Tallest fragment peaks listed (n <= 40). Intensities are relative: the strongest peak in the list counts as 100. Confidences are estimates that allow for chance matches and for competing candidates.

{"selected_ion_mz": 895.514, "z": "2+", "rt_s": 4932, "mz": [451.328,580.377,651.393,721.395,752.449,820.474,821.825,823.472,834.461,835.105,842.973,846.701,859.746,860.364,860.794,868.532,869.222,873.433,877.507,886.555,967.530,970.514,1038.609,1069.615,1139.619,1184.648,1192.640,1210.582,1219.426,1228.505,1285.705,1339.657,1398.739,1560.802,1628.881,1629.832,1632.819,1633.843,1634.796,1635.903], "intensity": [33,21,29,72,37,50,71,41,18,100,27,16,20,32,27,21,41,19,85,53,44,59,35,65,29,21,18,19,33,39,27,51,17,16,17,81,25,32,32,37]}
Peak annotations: [(451.328, "y_1 +K(+304.21)"), (580.377, "y_2 +E"), (651.393, "y_3 +A"), (752.449, "y_4 +T"), (823.472, "y_5 +A"), (970.514, "y_6 +F"), (1069.615, "y_7 +V"), (1184.648, "y_8 +D"), (1285.705, "y_9 +T"), (1398.739, "y_10 +L"), (721.395, "b_4"), (820.474, "b_5 +V"), (967.530, "b_6 +F"), (1038.609, "b_7 +A"), (1139.619, "b_8 +T"), (1339.657, "b_10 +AE"), (1192.640, "b_9-H2O")]
Likeliest peptide: (+304.21)-SLTDVFATAEK(+304.21)
Confidence: very strong, 99%
Next best: none
Calculated monoisotopic mass: 1789.0119 Da
Intensity explained: 43%
Cleavages seen: 10 of 10
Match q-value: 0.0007
Observed mass: 1789.013 Da
Order taken from the database: none

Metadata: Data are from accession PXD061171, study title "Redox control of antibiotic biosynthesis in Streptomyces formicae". Sample species: Streptomyces formicae. The digesting enzyme was trypsin. Instrument: Orbitrap Eclipse (fragmentation by CID).